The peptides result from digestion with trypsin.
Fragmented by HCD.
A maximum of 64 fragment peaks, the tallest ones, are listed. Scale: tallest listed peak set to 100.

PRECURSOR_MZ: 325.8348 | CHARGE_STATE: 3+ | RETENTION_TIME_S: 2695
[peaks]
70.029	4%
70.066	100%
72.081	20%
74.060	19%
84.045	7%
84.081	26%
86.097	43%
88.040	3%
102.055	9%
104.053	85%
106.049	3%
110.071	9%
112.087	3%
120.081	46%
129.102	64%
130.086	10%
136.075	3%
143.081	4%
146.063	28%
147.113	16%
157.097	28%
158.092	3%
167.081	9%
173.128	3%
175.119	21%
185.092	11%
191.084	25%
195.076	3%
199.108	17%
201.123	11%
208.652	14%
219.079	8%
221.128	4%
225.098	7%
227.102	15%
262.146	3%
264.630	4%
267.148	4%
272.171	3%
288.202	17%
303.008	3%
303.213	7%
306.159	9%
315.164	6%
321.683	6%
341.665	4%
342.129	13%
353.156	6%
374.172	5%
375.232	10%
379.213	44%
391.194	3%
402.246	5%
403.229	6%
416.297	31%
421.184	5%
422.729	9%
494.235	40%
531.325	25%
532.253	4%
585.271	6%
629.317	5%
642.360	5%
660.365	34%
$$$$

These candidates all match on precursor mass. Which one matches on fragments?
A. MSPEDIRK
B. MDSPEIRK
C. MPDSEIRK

It's A: MSPEDIRK.

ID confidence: 99%
Ions assigned:
imm. P 70.066
y1++ 74.060
imm. E-H2O 84.045
imm. K-NH3 84.081
imm. L/I 86.097
imm. D 88.040
imm. E 102.055
imm. M 104.053
imm. R-NH3 112.087
y1-H2O 129.102
y1-NH3 130.086
y1 147.113
int SP-CO 157.097
int SP-H2O 167.081
int SP 185.092
a2 191.084
int PE-CO 199.108
y3++ 208.652
b2 219.079
int PE 227.102
y2 303.213
y5-H2O++ 321.683
int PED 342.129
y6++ 379.213
y3 416.297
y7++ 422.729
y4 531.325
y5-H2O 642.360
y5 660.365